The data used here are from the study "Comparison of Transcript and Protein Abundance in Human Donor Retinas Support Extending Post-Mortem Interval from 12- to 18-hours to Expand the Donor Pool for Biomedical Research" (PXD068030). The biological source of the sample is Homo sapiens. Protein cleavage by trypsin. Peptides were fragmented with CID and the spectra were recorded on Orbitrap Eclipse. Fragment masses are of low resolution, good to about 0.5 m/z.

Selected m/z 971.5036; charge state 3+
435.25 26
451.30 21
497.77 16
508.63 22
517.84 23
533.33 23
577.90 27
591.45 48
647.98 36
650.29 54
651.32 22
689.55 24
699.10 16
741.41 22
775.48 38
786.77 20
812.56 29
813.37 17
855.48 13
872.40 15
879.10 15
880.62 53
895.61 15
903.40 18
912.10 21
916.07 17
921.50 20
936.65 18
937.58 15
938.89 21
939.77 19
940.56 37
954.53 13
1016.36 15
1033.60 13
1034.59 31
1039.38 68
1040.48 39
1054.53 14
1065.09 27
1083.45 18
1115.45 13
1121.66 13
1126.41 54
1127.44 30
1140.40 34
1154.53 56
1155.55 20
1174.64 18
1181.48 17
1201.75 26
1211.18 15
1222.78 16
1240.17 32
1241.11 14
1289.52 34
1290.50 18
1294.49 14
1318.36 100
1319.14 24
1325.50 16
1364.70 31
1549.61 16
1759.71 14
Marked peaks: 577.90 y(15)+++, 591.45 b(8)++, 647.98 b(9)++, 650.29 y(6)+, 651.32 y(6)+ isotope, 812.56 b(12)++, 813.37 y(7)+, 903.40 b(6)-H2O+, 921.50 b(6)+, 1034.59 b(7)+, 1039.38 y(9)+, 1040.48 y(9)+ isotope, 1126.41 y(10)+, 1127.44 y(10)+ isotope, 1154.53 y(20)++, 1181.48 b(8)+, 1201.75 y(21)-H2O++, 1289.52 y(11)+, 1290.50 y(11)+ isotope
Proposed sequence: (tmtpro)-STLIN(deam)SLFLTDLYSPEYPGPSHR
ID confidence: 0.90
Also possible: none in contention
Modifications: a TMTpro tag on the N-terminus and deamidation on N5; Molecular formula: C127[13C]7H203N29[15N]2O41; Intensity explained: 39%; Cleavages seen: 10 of 22; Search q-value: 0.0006; Protein's organism: Homo sapiens; Order not shown by the fragments: S1-L3, I4-S6, T10-L12, P15-E16, P18-R23